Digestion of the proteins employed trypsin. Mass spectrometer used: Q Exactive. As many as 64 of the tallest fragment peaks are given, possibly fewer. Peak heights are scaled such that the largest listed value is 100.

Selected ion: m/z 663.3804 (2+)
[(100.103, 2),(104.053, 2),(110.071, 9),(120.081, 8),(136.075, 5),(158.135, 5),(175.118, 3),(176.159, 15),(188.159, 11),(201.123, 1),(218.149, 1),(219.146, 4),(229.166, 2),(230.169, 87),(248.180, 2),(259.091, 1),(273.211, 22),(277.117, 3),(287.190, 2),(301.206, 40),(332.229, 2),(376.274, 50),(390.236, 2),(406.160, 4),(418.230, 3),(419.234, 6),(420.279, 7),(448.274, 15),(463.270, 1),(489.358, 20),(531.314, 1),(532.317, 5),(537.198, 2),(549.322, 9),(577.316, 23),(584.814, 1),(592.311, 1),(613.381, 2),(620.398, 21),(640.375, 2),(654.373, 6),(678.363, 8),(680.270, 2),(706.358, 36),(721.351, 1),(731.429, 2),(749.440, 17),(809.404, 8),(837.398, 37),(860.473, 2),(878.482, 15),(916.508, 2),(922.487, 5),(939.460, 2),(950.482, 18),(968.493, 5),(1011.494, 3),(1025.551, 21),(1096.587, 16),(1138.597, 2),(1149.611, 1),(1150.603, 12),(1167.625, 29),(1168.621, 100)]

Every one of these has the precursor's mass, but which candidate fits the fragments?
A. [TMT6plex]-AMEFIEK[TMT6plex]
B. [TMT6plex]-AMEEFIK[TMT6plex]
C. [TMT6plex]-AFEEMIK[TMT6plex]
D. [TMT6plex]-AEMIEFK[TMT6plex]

C, peptide [TMT6plex]-AFEEMIK[TMT6plex]. b and y ion matches: 4 for A, 6 for B, 12 for C and 4 for D.

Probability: 0.99
Annotation: 104.053 is imm M, 120.081 is imm F, 230.169 is cleaved tag, 259.091 is int EE, 273.211 is a(1), 277.117 is int FE, 301.206 is b(1), 376.274 is y(1), 406.160 is int FEE, 420.279 is a(2), 448.274 is b(2), 489.358 is y(2), 537.198 is int FEEM, 549.322 is a(3), 577.316 is b(3), 620.398 is y(3), 654.373 is precursor-H2O(2+), 678.363 is a(4), 706.358 is b(4), 731.429 is y(4)-H2O, 749.440 is y(4), 809.404 is a(5), 837.398 is b(5), 860.473 is y(5)-H2O, 878.482 is y(5), 922.487 is a(6), 950.482 is b(6), 1025.551 is y(6)